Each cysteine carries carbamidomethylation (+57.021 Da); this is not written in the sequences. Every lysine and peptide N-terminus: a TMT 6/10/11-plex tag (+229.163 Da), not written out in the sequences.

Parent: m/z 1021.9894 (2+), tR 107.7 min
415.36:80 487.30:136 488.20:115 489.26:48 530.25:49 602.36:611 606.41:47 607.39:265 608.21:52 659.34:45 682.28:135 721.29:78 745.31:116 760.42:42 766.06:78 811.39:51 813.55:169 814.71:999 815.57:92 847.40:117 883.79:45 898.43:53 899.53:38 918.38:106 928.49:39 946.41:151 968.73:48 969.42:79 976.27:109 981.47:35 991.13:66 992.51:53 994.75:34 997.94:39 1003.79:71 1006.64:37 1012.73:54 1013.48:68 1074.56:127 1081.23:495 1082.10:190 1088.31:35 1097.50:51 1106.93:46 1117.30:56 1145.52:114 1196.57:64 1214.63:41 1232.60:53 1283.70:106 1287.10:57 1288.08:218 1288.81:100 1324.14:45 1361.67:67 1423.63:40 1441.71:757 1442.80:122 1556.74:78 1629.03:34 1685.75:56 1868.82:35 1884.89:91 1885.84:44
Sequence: GAEDGTSVQASESCLFR
Reliability: 99%
Modified residues: only the fixed ones | Backbone bonds with an ion: 12 of 16 | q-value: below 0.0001 | Species: Homo sapiens | Observed mass: 2041.964 Da
Labelled peaks:
682.28 → y5
811.39 → y6
898.43 → y7
969.42 → y8
1097.50 → y9
1196.57 → y10
1283.70 → y11
1441.71 → y13
721.29 → y13++
1556.74 → y14
1685.75 → y15
487.30 → b3
602.36 → b4
659.34 → b5
760.42 → b6
847.40 → b7
946.41 → b8
1074.56 → b9
1145.52 → b10
1232.60 → b11
1361.67 → b12
1868.82 → b16
1423.63 → y13-H2O
928.49 → b8-H2O
1214.63 → b11-H2O
899.53 → y7 isotope
1442.80 → y13 isotope

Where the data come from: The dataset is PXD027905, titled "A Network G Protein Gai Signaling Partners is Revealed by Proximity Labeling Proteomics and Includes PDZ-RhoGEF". Taxonomy: Homo sapiens. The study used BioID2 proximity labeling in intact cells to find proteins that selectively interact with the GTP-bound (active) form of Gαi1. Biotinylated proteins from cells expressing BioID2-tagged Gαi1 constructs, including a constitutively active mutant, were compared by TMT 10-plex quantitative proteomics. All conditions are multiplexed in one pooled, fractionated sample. The proteins underwent trypsin digestion. Instrument = Orbitrap Fusion; fragmentation = CID. Fragments were measured at unit resolution, so match them within 0.5 m/z.